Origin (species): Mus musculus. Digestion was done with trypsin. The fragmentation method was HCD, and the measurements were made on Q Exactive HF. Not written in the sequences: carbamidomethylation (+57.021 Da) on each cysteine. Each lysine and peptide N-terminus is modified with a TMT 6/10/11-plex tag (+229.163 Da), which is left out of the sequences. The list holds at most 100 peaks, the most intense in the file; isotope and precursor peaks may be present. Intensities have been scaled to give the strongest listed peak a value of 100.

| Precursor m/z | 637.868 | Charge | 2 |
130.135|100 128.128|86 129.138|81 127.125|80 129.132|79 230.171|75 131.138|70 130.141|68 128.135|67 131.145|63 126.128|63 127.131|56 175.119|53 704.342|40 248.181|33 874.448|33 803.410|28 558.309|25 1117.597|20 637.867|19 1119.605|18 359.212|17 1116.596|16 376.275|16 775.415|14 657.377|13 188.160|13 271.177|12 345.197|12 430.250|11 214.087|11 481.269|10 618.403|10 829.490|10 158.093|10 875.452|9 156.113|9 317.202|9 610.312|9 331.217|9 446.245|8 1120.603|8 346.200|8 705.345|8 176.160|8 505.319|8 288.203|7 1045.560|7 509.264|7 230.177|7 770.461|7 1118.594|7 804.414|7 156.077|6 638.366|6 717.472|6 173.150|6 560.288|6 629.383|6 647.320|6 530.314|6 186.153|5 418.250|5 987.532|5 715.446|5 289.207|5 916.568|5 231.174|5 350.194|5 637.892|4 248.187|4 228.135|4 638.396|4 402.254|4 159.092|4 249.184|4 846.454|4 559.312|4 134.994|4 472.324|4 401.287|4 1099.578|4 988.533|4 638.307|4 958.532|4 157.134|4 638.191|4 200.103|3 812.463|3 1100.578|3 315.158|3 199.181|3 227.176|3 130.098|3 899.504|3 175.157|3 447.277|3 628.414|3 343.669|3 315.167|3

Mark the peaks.
y1 at 175.119, y2 at 288.203, y3 at 401.287, y4 at 472.324, y6 at 628.414, y7 at 715.446, y8 at 829.490, y9 at 958.532, b1 at 317.202, b2 at 446.245, b3 at 560.288, b4 at 647.320, b5 at 704.342, b6 at 803.410, b7 at 874.448, b8 at 987.532, y1-17 at 158.093, y2-17 at 271.177, y8-17 at 812.463, a2 at 418.250, a6 at 775.415, a7 at 846.454, p^2 at 637.867, GVA internal at 228.135, SGVA internal at 315.167, whole tag at 230.171, reporter at 126.128, reporter at 127.125, reporter at 127.131, reporter at 128.128, reporter at 128.135, reporter at 129.132, reporter at 129.138, reporter at 130.135, reporter at 130.141, reporter at 131.138, reporter at 131.145, whole tag iso1 at 231.174, b5 iso1 at 705.345, b6 iso1 at 804.414, b7 iso1 at 875.452, b8 iso1 at 988.533

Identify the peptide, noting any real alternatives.
SENSGVAILR
Probability: 0.99
Further peaks fit a co-eluting peptide: EAQVLEK [z=2] - y1 at 376.275, b2 at 430.250, y2 at 505.319, b3 at 558.309, y3 at 618.403, b4 at 657.377, y4 at 717.472, b5 at 770.461, b6 at 899.504, y6 at 916.568